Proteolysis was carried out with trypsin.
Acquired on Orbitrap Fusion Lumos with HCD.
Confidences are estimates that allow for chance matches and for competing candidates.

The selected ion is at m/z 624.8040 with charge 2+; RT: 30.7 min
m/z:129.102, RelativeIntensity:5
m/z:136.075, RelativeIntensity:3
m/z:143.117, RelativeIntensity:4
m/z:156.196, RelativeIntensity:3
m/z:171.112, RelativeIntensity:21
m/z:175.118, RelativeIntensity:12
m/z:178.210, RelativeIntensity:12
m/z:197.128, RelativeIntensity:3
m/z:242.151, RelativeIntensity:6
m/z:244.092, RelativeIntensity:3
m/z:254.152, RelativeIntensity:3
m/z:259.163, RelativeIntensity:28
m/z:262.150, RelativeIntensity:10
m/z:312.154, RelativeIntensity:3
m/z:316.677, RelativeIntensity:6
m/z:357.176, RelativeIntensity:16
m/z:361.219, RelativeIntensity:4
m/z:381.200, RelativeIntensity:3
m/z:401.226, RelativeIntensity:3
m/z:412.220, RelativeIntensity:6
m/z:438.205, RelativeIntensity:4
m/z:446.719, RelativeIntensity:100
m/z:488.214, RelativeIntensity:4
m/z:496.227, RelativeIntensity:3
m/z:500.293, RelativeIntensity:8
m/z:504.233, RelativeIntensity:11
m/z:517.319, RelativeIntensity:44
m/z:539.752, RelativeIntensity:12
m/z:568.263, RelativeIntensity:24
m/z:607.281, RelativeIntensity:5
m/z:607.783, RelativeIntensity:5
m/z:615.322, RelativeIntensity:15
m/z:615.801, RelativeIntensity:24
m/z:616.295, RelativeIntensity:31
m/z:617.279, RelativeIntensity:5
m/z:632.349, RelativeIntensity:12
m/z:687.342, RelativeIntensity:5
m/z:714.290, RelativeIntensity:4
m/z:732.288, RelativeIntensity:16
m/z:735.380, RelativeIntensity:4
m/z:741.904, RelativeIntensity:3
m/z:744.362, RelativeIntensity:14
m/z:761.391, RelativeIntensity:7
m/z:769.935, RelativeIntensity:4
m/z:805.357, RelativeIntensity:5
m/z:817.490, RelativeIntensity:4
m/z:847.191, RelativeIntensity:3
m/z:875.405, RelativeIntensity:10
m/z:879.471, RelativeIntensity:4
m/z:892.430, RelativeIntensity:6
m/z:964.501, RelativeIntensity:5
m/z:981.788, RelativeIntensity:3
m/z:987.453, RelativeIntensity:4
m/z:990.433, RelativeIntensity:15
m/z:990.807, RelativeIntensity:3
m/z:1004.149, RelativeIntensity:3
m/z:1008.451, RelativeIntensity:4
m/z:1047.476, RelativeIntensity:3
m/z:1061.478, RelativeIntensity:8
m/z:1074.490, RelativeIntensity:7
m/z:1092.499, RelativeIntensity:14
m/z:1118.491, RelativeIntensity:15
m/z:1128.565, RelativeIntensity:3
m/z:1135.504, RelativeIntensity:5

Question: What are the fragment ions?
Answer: 446.719 -> y7^2+, 517.319 -> y4, 616.295 -> precursor-NH3^2+, 615.801 -> precursor-H2O^2+, 568.263 -> y10^2+, 171.112 -> b2, 732.288 -> b7, 357.176 -> b4, 1118.491 -> y10-NH3, 615.322 -> y5-NH3, 990.433 -> y8-NH3, 744.362 -> y6-NH3, 632.349 -> y5, 175.118 -> y1, 539.752 -> y9^2+, 504.233 -> y8^2+, 262.150 -> y2, 875.405 -> y7-NH3, 500.293 -> y4-NH3, 1061.478 -> y9-NH3, 761.391 -> y6, 1074.490 -> b10, 892.430 -> y7, 316.677 -> y5^2+, 242.151 -> b3, 1135.504 -> y10, 488.214 -> b5, 143.117 -> a2, 438.205 -> y7-NH3^2+, 987.453 -> b9, 381.200 -> y6^2+, 244.092 -> int GAD, 401.226 -> y3-NH3

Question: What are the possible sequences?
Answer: LGADMEDVRSR [0.99]